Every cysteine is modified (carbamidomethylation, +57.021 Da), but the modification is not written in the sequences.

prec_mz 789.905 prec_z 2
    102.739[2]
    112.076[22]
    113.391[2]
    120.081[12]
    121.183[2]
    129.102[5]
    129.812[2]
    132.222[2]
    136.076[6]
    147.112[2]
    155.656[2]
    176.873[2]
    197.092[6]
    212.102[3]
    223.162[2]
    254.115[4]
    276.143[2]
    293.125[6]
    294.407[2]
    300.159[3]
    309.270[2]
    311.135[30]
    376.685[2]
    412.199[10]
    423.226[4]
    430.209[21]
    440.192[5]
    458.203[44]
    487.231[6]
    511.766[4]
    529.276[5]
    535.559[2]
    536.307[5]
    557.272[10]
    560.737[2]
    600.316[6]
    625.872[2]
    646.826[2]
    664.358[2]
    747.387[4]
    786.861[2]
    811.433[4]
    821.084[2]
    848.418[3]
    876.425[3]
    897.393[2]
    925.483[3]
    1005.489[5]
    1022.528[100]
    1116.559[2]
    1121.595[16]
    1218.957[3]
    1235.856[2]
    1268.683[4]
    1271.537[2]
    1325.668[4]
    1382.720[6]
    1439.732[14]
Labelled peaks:
mz,ion
147.112,y1
423.226,y3
536.307,y4
664.358,y5
811.433,y6
925.483,y7
1022.528,y8
511.766,y8^2+
1121.595,y9
1268.683,y10
1325.668,y11
1382.720,y12
1439.732,y13
197.092,b2
254.115,b3
311.135,b4
458.203,b5
557.272,b6
129.102,y1-H2O
1005.489,y8-NH3
293.125,b4-H2O
440.192,b5-H2O
112.076,a1
430.209,a5
529.276,a6
212.102,int PN
487.231,int PNFQ
600.316,int PNFQL
747.387,int PNFQLF
120.081,imm F
Matches:
#1 [Acetyl]-PGGGFVPNFQLFEK: confident
Mods: acetylation on the N-terminus
Chemical formula: C76H107N17O20
Calculated monoisotopic mass: 1577.7878 Da
Share of listed intensity explained: 83%
Protein match: Glutathione peroxidase 3 (GPX3, P22352)
Location: 124-137
Taxon: Homo sapiens
Neutral mass: 1577.795 Da
Order not shown by the fragments: F12-E13

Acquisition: The sample under study is from Homo sapiens. Protein cleavage by trypsin. Tandem mass spectra were obtained by HCD.